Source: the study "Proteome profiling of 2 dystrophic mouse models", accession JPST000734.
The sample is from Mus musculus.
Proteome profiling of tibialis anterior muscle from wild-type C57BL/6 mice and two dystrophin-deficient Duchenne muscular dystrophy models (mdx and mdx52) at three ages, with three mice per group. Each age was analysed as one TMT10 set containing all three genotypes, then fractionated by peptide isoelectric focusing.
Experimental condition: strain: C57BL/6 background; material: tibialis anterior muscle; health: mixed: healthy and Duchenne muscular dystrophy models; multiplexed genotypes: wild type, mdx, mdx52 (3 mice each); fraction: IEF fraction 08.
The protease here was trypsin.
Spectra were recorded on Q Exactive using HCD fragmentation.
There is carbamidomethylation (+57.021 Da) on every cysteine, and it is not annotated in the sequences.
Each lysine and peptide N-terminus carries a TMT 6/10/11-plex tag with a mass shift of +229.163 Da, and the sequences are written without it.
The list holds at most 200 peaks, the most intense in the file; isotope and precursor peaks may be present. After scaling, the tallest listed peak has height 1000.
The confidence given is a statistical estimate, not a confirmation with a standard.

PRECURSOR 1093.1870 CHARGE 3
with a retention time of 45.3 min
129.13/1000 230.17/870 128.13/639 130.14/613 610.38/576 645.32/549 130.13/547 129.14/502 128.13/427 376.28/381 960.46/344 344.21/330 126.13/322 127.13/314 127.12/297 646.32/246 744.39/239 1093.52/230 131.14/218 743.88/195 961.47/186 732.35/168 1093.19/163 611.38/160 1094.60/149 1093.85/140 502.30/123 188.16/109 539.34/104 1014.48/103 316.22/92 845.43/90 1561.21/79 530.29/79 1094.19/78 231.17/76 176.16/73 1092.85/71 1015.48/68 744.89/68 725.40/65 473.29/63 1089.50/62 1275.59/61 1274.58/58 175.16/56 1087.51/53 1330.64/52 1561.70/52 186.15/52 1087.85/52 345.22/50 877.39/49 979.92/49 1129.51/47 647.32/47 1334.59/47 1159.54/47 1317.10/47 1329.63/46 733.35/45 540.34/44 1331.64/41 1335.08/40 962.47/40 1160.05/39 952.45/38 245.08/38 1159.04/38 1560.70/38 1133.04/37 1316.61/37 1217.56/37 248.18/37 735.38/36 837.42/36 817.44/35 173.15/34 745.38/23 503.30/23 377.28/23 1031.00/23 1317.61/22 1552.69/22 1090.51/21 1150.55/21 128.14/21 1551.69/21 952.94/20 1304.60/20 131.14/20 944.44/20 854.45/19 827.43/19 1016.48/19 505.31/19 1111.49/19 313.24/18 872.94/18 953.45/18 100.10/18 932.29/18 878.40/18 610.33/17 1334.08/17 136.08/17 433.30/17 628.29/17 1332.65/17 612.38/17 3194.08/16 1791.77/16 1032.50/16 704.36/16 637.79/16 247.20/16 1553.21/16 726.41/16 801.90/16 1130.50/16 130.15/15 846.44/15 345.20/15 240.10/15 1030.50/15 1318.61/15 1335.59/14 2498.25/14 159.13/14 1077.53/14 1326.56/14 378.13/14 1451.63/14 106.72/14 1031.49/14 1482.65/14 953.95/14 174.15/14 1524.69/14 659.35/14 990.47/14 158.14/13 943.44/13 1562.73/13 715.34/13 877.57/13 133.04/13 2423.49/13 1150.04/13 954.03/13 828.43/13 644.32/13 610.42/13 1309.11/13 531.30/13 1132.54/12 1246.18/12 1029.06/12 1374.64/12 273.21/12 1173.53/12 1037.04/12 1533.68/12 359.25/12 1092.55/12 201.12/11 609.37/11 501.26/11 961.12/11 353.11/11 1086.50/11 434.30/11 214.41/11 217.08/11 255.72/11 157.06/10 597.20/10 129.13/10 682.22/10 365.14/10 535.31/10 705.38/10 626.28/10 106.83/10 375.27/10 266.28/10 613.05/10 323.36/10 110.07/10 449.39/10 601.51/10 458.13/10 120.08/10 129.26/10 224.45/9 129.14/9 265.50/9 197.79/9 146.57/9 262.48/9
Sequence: NWDSLDEQGVCAADKDCEDAYK selected as M+1 (confident, 99%)
PTMs: only the fixed ones
Monoisotopic mass: 3275.5319 Da
Intensity explained: 84%
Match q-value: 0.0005
From protein: Mitochondrial tRNA-specific 2-thiouridylase 1 (Trmu, Q9DAT5)
Precursor neutral mass: 3276.539 Da (M+1 peak)
Order taken from the database: A12-D14
Interpreted peaks: 376.28 (y1) | 539.34 (y2) | 610.38 (y3) | 725.40 (y4) | 854.45 (y5) | 1014.48 (y6) | 1129.51 (y7) | 743.88 (y8(2+)) | 952.45 (y12(2+)) | 1030.50 (y14(2+)) | 1159.04 (y16(2+)) | 1316.61 (y19(2+)) | 344.21 (b1) | 530.29 (b2) | 645.32 (b3) | 732.35 (b4) | 845.43 (b5) | 960.46 (b6) | 1089.50 (b7) | 1217.56 (b8) | 1274.58 (b9) | 1533.68 (b11) | 1334.08 (b19(2+)) | 359.25 (y1-NH3) | 837.42 (y5-NH3) | 1111.49 (y7-H2O) | 1150.04 (y16-H2O(2+)) | 628.29 (b3-NH3) | 827.43 (b5-H2O) | 943.44 (b6-NH3) | 316.22 (a1) | 502.30 (a2) | 704.36 (a4) | 817.44 (a5) | 1092.85 (parent(3+)) | 201.12 (internal SL) | 217.08 (internal DE-CO) | 245.08 (internal DE) | 473.29 (internal DK) | 659.35 (internal ADKD) | 133.04 (imm(C(cam))) | 136.08 (imm(Y)) | 230.17 (whole tag) | 126.13 (reporter) | 127.12 (reporter) | 127.13 (reporter) | 128.13 (reporter) | 128.13 (reporter) | 128.14 (reporter) | 129.13 (reporter) | 129.13 (reporter) | 129.14 (reporter) | 129.14 (reporter) | 130.13 (reporter) | 130.14 (reporter) | 130.15 (reporter) | 131.14 (reporter) | 131.14 (reporter) | 231.17 (whole tag M+1) | 345.22 (b1 M+1) | 377.28 (y1 M+1) | 503.30 (a2 M+1) | 531.30 (b2 M+1) | 540.34 (y2 M+1) | 611.38 (y3 M+1) | 612.38 (y3 M+2) | 646.32 (b3 M+1) | 647.32 (b3 M+2) | 726.41 (y4 M+1) | 733.35 (b4 M+1) | 744.39 (y8(2+) M+1) | 744.89 (y8(2+) M+2) | 745.38 (y8(2+) M+3) | 828.43 (b5-H2O M+1) | 846.44 (b5 M+1) | 961.47 (b6 M+1) | 962.47 (b6 M+2) | 1015.48 (y6 M+1) | 1016.48 (y6 M+2) | 1031.00 (y14(2+) M+1) | 1090.51 (b7 M+1) | 1093.19 (parent(3+) M+1) | 1093.52 (parent(3+) M+2) | 1093.85 (parent(3+) M+3) | 1130.50 (y7 M+1) | 1150.55 (y16-H2O(2+) M+1) | 1159.54 (y16(2+) M+1) | 1160.05 (y16(2+) M+2) | 1275.59 (b9 M+1) | 1317.10 (y19(2+) M+1) | 1317.61 (y19(2+) M+2) | 1334.59 (b19(2+) M+1) | 1335.08 (b19(2+) M+2)